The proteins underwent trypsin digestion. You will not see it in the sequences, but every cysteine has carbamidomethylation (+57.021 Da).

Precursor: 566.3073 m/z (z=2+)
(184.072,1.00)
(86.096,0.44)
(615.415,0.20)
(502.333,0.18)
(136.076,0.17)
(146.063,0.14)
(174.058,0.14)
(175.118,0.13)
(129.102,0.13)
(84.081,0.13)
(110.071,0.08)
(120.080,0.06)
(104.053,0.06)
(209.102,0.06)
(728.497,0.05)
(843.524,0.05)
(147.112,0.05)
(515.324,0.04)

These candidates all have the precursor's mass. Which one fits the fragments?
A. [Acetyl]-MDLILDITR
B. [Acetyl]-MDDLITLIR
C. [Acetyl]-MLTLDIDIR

B, sequence [Acetyl]-MDDLITLIR. The number of matched b and y ions is 3 for A, 6 for B and 2 for C.

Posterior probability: 0.99
Annotated peaks:
86.10 immonium L/I
615.42 y5
502.33 y4
146.06 a1
174.06 b1
175.12 y1
104.05 immonium M
728.50 y6
843.52 y7